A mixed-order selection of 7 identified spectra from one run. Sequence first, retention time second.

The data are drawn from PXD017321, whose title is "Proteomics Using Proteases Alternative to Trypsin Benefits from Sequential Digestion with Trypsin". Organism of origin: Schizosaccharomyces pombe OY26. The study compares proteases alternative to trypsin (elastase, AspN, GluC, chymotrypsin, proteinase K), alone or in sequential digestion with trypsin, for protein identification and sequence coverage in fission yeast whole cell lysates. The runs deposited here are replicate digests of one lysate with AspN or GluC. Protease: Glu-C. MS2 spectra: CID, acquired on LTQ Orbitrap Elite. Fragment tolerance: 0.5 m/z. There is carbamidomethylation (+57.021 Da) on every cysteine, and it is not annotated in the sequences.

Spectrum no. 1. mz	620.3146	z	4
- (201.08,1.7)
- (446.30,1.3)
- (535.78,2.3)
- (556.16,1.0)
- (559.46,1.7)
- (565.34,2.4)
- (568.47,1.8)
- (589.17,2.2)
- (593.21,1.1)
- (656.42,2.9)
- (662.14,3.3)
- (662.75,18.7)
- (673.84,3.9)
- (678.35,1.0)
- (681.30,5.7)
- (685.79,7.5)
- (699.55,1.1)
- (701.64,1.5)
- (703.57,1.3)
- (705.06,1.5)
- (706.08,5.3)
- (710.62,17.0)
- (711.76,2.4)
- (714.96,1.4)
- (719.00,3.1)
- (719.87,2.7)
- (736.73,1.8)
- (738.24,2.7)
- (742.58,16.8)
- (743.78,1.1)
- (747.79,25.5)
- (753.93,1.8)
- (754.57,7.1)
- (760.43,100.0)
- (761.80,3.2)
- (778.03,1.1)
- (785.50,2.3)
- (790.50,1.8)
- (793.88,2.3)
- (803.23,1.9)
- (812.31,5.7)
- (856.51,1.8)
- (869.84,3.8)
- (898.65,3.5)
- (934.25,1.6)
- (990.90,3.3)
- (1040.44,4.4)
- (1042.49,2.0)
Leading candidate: TVAKVNAGDEGITSEDMKKKIDE (0.99)
Explained peaks: [(656.42, "a7"), (662.75, "y11 2+"), (710.62, "y12-NH3 2+"), (719.00, "y12 2+"), (742.58, "y6-H2O"), (743.78, "y6-H2O 13C"), (747.79, "y13 2+"), (760.43, "y6"), (785.50, "b16-H2O 2+"), (1042.49, "b11")]
Recorded at 56.4 min

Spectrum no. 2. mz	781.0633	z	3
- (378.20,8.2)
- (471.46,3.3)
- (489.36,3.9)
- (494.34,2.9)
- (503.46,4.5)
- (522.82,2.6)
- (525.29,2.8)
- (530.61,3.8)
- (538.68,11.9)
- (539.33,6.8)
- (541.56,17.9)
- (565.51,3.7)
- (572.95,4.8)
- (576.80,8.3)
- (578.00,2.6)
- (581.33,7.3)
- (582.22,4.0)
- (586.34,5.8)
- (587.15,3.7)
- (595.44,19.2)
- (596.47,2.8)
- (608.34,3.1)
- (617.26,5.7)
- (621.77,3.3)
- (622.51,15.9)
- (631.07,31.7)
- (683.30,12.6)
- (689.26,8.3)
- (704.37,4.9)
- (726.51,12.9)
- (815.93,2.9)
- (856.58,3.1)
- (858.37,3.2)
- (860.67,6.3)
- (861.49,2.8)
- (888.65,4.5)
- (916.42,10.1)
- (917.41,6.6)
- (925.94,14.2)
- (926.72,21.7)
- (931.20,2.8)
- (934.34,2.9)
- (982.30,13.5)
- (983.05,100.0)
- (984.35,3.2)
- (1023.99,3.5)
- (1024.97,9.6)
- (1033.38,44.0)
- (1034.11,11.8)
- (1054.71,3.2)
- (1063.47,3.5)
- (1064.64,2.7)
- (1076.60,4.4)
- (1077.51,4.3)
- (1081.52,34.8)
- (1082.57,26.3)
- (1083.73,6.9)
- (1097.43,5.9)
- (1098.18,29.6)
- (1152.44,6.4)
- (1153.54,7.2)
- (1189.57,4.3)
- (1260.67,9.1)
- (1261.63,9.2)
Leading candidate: SFVNKDVSQALAPFKSMITEE (0.98)
Explained peaks: [(378.20, "y3"), (538.68, "b10 2+"), (541.56, "y9 2+"), (576.80, "y10 2+"), (595.44, "b11 2+"), (631.07, "b12 2+"), (689.26, "b19 3+"), (860.67, "b16 2+"), (925.94, "b17 2+"), (1033.38, "b19 2+"), (1076.60, "b10"), (1081.52, "y9"), (1082.57, "y9 13C"), (1189.57, "b11"), (1260.67, "b12")]
Recorded at 106.0 min

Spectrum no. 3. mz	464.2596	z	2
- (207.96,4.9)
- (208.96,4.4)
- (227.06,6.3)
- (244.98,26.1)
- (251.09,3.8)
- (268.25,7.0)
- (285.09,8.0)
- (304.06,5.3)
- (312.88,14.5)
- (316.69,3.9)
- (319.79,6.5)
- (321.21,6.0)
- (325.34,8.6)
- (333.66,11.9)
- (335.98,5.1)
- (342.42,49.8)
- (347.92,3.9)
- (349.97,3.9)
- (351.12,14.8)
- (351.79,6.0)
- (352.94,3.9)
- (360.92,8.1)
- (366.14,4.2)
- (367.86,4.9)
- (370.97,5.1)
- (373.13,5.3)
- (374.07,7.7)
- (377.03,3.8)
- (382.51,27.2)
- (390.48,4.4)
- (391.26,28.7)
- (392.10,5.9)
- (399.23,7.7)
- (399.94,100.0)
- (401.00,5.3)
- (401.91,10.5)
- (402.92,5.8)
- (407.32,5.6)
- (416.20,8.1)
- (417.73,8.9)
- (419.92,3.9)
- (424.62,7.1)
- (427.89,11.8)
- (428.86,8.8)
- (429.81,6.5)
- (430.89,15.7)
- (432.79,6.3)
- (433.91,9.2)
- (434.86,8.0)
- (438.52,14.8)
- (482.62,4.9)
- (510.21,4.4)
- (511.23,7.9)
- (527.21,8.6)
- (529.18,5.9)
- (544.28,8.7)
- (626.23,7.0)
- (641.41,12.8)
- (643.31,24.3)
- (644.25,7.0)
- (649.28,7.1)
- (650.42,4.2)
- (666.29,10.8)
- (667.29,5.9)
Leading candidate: KRNQRPE (0.99)
Explained peaks: [(227.06, "y2-H2O"), (244.98, "y2"), (285.09, "b2"), (342.42, "b5 2+"), (399.23, "b3"), (399.94, "y6 2+"), (510.21, "b4-NH3"), (511.23, "y4-H2O"), (527.21, "b4"), (529.18, "y4"), (626.23, "y5-NH3"), (643.31, "y5"), (644.25, "y5 13C"), (666.29, "b5-NH3"), (667.29, "b5-NH3 13C")]
Recorded at 21.5 min

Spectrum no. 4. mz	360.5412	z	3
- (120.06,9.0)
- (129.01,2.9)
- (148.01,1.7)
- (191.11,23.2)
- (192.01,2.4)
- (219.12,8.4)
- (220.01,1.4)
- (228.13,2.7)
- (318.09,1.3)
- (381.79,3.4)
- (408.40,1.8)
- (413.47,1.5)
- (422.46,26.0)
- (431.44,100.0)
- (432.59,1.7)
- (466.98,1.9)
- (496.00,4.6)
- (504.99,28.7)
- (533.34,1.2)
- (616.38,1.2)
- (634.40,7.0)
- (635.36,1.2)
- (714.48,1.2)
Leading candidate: AFVKTGKSLE (0.99)
Explained peaks: [(120.06, "F immonium"), (191.11, "a2"), (219.12, "b2"), (381.79, "y7 2+"), (422.46, "y8-H2O 2+"), (431.44, "y8 2+"), (496.00, "y9-H2O 2+"), (504.99, "y9 2+"), (533.34, "y5"), (634.40, "y6"), (635.36, "y6 13C")]
Recorded at 43.3 min

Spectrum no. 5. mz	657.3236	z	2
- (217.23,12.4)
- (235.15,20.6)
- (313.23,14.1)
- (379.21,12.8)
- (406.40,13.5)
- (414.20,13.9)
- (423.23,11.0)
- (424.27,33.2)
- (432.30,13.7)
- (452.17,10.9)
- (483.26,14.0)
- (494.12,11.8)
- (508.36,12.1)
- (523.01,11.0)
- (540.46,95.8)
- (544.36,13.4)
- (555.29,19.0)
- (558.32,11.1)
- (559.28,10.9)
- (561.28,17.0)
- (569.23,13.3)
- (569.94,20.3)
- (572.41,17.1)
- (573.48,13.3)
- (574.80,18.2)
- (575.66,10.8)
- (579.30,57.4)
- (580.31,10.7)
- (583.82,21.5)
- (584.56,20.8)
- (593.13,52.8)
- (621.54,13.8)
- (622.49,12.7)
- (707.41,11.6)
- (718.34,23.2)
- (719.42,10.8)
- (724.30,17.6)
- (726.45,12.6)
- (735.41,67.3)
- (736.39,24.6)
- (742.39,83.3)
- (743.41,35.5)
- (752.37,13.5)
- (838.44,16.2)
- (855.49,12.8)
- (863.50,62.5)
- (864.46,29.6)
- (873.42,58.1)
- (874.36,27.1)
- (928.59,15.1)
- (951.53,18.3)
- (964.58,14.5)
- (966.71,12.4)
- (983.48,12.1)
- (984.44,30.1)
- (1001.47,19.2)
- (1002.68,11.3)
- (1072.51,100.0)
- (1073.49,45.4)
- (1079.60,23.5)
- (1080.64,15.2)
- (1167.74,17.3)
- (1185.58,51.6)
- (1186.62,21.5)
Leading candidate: KLAQMYKTDSE (0.99)
Explained peaks: [(235.15, "y2"), (313.23, "b3"), (424.27, "b4-NH3"), (540.46, "b9 2+"), (544.36, "a5"), (555.29, "b5-NH3"), (561.28, "y5-H2O"), (572.41, "b5"), (579.30, "y5"), (580.31, "y5 13C"), (593.13, "y10 2+"), (707.41, "a6"), (718.34, "b6-NH3"), (719.42, "b6-NH3 13C"), (735.41, "b6"), (736.39, "b6 13C"), (742.39, "y6"), (743.41, "y6 13C"), (863.50, "b7"), (864.46, "b7 13C"), (873.42, "y7"), (874.36, "y7 13C"), (964.58, "b8"), (983.48, "y8-H2O"), (984.44, "y8-NH3"), (1001.47, "y8"), (1072.51, "y9"), (1073.49, "y9 13C"), (1079.60, "b9"), (1080.64, "b9 13C"), (1185.58, "y10"), (1186.62, "y10 13C")]
Recorded at 43.2 min

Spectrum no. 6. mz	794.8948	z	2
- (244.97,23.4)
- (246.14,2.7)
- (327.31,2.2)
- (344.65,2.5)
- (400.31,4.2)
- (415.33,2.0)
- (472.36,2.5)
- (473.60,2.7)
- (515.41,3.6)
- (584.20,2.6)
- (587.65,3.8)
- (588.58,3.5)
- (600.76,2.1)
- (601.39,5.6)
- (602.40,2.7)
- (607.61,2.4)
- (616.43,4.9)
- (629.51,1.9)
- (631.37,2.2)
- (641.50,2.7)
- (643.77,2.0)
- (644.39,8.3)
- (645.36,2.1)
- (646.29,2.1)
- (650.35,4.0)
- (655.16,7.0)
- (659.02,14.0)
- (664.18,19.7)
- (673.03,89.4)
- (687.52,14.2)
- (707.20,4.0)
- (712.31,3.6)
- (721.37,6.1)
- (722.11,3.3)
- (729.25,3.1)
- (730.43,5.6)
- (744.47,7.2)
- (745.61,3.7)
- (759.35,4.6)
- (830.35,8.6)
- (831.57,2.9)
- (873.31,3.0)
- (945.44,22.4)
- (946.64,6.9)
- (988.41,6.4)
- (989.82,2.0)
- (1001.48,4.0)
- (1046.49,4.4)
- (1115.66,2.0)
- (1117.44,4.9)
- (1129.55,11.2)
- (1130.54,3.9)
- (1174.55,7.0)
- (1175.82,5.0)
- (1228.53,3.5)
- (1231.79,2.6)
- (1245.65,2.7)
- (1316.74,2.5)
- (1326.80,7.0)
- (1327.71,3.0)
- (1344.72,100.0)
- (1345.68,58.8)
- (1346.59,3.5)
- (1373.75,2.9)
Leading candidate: SKKQEGGDDTKGIPE (0.99)
Explained peaks: [(244.97, "y2"), (327.31, "b3-NH3"), (415.33, "y4"), (472.36, "b4"), (584.20, "b5-NH3"), (601.39, "b5"), (602.40, "b5 13C"), (644.39, "y6"), (645.36, "y6 13C"), (673.03, "b13 2+"), (687.52, "y13 2+"), (759.35, "y7"), (830.35, "b8"), (945.44, "b9"), (946.64, "b9 13C"), (988.41, "y10"), (1046.49, "b10"), (1117.44, "y11"), (1174.55, "b11"), (1228.53, "y12-NH3"), (1245.65, "y12"), (1344.72, "b13"), (1345.68, "b13 13C"), (1373.75, "y13")]
Recorded at 33.4 min

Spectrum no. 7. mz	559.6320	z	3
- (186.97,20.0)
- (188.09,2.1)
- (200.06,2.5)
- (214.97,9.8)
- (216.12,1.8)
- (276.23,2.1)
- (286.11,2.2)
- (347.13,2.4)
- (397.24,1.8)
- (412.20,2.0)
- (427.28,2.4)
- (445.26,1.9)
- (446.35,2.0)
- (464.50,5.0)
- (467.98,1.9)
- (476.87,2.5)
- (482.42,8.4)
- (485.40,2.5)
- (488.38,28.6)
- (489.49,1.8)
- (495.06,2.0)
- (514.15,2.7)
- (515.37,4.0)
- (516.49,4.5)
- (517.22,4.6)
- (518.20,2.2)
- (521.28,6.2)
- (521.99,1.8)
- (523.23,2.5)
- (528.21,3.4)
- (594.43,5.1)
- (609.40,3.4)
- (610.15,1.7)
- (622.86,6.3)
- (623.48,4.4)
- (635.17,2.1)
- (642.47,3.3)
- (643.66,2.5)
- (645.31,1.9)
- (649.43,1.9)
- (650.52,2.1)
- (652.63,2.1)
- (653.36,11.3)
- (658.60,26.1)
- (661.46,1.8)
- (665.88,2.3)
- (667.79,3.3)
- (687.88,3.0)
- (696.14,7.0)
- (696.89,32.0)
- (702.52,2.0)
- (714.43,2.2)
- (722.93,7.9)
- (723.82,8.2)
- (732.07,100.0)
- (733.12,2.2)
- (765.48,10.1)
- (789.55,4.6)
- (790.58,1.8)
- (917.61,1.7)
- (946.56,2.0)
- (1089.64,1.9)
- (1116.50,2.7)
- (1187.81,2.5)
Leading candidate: DVASSKTAQSGKAVAKE (0.99)
Explained peaks: [(186.97, "a2"), (214.97, "b2"), (276.23, "y2"), (286.11, "b3"), (347.13, "y3"), (446.35, "y4"), (482.42, "y15-H2O 3+"), (488.38, "b10 2+ or y15 3+"), (517.22, "y5"), (609.40, "y12 2+"), (653.36, "y13 2+"), (665.88, "b14 2+"), (702.52, "y7"), (723.82, "y15-NH3 2+"), (732.07, "y15 2+"), (765.48, "b16 2+"), (789.55, "y8"), (790.58, "y8 13C")]
Recorded at 34.7 min